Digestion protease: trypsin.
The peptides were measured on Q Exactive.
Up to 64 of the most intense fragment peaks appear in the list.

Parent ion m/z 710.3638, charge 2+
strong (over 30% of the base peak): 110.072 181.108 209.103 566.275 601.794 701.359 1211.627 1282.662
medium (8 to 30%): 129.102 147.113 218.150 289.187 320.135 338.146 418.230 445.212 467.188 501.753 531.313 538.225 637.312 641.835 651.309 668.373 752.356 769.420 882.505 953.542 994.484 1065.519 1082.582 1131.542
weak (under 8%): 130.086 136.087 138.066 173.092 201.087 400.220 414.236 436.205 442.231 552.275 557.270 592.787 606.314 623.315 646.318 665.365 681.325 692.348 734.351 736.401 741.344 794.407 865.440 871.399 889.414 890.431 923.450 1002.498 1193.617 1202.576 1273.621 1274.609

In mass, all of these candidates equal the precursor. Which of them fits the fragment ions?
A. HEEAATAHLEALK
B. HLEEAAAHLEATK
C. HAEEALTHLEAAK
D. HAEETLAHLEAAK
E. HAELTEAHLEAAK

Result: C, HAEEALTHLEAAK. The b and y ions that match come to 10 for A, 7 for B, 30 for C, 27 for D and 26 for E.

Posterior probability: 99%
Interpreted peaks: [(147.11, "y1"), (218.15, "y2"), (289.19, "y3"), (418.23, "y4"), (531.31, "y5"), (668.37, "y6"), (769.42, "y7"), (882.51, "y8"), (953.54, "y9"), (1082.58, "y10"), (1211.63, "y11"), (606.31, "y11++"), (1282.66, "y12"), (641.84, "y12++"), (209.10, "b2"), (338.15, "b3"), (467.19, "b4"), (538.23, "b5"), (651.31, "b6"), (752.36, "b7"), (889.41, "b8"), (445.21, "b8++"), (1002.50, "b9"), (501.75, "b9++"), (1131.54, "b10"), (566.28, "b10++"), (1202.58, "b11"), (601.79, "b11++"), (1273.62, "b12"), (637.31, "b12++"), (129.10, "y1-H2O"), (130.09, "y1-NH3"), (400.22, "y4-H2O"), (1193.62, "y11-H2O"), (320.14, "b3-H2O"), (734.35, "b7-H2O"), (871.40, "b8-H2O"), (436.21, "b8-H2O++"), (557.27, "b10-H2O++"), (592.79, "b11-H2O++"), (181.11, "a2"), (623.32, "a6"), (701.36, "precursor-H2O++"), (173.09, "internal AE-CO"), (201.09, "internal AE"), (110.07, "immonium H")]